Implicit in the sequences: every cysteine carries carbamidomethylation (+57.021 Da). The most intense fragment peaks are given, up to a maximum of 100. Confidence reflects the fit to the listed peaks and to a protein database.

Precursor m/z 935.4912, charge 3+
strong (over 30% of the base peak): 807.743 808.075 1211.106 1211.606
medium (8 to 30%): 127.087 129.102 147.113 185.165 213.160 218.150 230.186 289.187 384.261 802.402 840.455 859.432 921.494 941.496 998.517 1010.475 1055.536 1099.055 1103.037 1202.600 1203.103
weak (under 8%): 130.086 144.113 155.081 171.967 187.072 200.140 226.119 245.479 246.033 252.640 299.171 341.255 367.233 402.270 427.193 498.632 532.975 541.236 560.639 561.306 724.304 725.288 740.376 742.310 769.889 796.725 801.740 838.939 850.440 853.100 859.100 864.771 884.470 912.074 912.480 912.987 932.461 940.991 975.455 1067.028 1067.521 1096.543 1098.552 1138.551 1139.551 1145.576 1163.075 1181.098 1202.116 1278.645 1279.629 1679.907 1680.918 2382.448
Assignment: LVK(carb)PGASNNGGSPPCVVRGGAGGAGAALAAK
How sure: 0.30
Next best: (carb)-LVKPGASNNGGSPPCVVRGGAGGAGAALAAK (prob. 0.10)
Too few site-determining ions to place the modification firmly.
Interpreted peaks under the best match: 1211.606: y28^2 isotope; 808.075: y28^3 isotope; 1211.106: y28^2; 807.743: y28^3; 840.455: y19^2; 129.102: y1-H2O; 384.261: b3; 213.160: b2; 1203.103: y28-NH3^2 isotope; 1099.055: y25^2 isotope; 185.165: a2; 941.496: y22^2 isotope; 1202.600: y28-NH3^2; 147.113: y1; 218.150: y2; 289.187: y3; 940.991: y22^2; 1098.552: y25^2; 1067.521: b23^2 isotope; 402.270: y4; 1680.918: y19 isotope; 864.771: y29^3; 226.119: internal PGA; 912.987: y21^2 isotope; 130.086: y1-NH3; 1067.028: b23^2; 427.193: internal PGASN; 1679.907: y19; 912.480: y21^2; 200.140: y2-H2O; 541.236: internal PGASNN; 367.233: b3-NH3

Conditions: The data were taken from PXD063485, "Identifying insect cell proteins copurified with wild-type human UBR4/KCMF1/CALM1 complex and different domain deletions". The sample was taken from Trichoplusia ni. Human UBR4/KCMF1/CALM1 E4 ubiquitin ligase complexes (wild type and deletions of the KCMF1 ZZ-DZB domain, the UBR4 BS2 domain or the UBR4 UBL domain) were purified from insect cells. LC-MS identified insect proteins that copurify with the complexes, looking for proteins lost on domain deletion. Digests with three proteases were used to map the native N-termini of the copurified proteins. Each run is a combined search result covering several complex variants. Recorded for this sample: strain: High Five cells; material: purified recombinant human UBR4/KCMF1/CALM1 complex with copurified insect proteins; extract: HisTrap affinity and size-exclusion purification. Digestion was done with trypsin. Recorded with HCD fragmentation (instrument: Orbitrap Exploris 480).